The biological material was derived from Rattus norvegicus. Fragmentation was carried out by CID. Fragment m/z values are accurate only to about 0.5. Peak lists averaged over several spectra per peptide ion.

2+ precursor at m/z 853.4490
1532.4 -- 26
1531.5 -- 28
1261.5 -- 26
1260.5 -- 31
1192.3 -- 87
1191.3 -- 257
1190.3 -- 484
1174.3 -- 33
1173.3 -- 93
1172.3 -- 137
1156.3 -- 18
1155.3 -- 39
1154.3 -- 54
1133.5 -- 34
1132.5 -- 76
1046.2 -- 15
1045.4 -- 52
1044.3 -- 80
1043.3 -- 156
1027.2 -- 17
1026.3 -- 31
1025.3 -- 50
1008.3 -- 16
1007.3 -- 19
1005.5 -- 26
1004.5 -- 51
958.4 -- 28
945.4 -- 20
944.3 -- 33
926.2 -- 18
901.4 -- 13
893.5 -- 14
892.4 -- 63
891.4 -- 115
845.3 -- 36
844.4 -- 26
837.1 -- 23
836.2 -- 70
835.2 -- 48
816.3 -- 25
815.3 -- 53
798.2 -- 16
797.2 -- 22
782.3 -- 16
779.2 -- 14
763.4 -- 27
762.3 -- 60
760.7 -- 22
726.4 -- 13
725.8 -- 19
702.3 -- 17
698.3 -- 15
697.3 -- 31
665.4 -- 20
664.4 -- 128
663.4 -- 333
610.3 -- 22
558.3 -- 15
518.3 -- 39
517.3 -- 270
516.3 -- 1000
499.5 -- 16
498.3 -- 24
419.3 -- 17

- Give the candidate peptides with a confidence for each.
  VSSTAQQIEVFPPFR
Confidence: 0.99

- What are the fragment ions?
  y4 516.3; y5 663.4; y6 762.3; y7 891.4; y8 1004.5; y9 1132.5; y10 1260.5; b8 815.3; b9 944.3; b10 1043.3; p-H2O 2+ 844.4; y4 13C 517.3; y5 13C 664.4; y6 13C 763.4; b8 13C 816.3; y7 13C 892.4; b9 13C 945.4; y8 13C 1005.5; b10 13C 1044.3; y9 13C 1133.5; y10 13C 1261.5

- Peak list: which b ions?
  b8, b9 and b10.

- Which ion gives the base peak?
  The peak at m/z 516.3 comes from y4, that is, the last 4 residues (PPFR), charge 1+.

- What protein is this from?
  Nuclear pore membrane glycoprotein 210 (Nup210, P11654), residues 1068 to 1082.

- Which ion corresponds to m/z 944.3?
  The identity of the m/z 944.3 peak is b9: the first 9 residues (VSSTAQQIE), charge 1+.